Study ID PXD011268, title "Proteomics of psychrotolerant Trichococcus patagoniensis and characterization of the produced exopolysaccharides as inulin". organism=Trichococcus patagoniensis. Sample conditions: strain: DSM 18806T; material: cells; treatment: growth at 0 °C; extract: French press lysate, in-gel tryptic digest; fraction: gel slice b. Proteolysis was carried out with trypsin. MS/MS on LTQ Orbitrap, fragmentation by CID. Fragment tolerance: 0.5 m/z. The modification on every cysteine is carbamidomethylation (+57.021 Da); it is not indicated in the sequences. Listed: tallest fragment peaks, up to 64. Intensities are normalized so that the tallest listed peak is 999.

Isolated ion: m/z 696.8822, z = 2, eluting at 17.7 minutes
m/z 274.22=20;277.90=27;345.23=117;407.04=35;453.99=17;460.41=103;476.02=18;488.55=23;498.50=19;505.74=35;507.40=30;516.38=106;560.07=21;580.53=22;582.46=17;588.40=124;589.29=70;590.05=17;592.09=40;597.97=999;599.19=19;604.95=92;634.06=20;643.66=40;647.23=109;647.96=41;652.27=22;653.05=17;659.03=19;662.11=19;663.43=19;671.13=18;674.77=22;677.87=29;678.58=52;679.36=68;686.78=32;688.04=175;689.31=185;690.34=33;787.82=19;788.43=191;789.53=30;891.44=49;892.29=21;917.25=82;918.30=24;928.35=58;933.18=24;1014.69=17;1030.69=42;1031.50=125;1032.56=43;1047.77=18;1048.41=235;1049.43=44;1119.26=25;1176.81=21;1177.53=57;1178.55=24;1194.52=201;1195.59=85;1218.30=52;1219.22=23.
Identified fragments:
mz,ion
345.23,y3
460.41,y4
588.40,y5
689.31,y6
788.43,y7
917.25,y8
1031.50,y9
516.38,y9^2
1194.52,y10
597.97,y10^2
647.23,y11^2
604.95,b5
1048.41,b9
1177.53,y10-NH3
688.04,prec-H2O^2
690.34,y6 M+1
789.53,y7 M+1
918.30,y8 M+1
1032.56,y9 M+1
1049.43,b9 M+1
1178.55,y10-NH3 M+1
1195.59,y10 M+1
Best match: VVYNEVTKDAVR (almost certain)
Chemical formula: C61H101N17O20 | Theoretical neutral mass: 1391.7409 Da | Mass error: +6.4 ppm | Bonds covered: 9 of 11 | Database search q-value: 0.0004 | Protein: DNA topoisomerase 1 (topA, A0A2T5IKX9) | Protein positions: 109-120 | Neutral mass: 1391.750 Da | Stretches of unproven order: A10-R12